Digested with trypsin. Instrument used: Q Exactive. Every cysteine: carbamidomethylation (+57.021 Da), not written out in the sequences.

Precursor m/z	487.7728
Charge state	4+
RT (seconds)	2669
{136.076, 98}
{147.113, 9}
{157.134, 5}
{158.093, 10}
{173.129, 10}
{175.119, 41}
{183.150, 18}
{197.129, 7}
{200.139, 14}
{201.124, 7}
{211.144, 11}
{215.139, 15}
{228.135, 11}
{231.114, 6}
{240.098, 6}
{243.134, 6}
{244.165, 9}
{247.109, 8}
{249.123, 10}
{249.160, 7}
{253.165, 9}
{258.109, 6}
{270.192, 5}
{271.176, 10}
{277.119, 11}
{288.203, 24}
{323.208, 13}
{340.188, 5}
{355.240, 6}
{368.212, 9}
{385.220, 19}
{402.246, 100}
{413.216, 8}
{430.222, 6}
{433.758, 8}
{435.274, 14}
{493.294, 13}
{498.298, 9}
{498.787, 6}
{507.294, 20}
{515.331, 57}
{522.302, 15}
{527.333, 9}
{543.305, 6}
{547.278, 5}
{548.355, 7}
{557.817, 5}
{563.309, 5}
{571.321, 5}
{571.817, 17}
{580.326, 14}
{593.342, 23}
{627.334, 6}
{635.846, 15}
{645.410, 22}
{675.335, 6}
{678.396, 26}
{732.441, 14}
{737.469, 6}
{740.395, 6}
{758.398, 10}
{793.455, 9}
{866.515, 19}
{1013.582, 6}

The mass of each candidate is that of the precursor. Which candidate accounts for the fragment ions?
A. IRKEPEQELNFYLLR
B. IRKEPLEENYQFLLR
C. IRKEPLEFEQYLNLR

IRKEPLEFEQYLNLR, option C.

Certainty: very strong, 99%
Fragment ions: [(402.246, "y3"), (136.076, "Y immonium"), (515.331, "y4"), (175.119, "y1"), (678.396, "y5"), (288.203, "y2"), (507.294, "b8++"), (866.515, "b7"), (385.220, "y3-NH3"), (183.150, "int. PL-CO"), (571.817, "b9++"), (635.846, "b10++"), (215.139, "int. LE-CO"), (200.139, "int. LN-CO"), (277.119, "int. EF"), (228.135, "int. LN"), (211.144, "int. PL"), (249.123, "int. EF-CO"), (271.176, "y2-NH3"), (158.093, "y1-NH3"), (527.333, "b4"), (253.165, "b2-NH3"), (433.758, "b7++"), (243.134, "int. LE"), (627.334, "b10-NH3++"), (1013.582, "b8"), (240.098, "int. EQ-H2O"), (498.787, "b8-NH3++"), (258.109, "int. EQ"), (737.469, "b6"), (563.309, "b9-NH3++"), (340.188, "int. EPL"), (270.192, "b2")]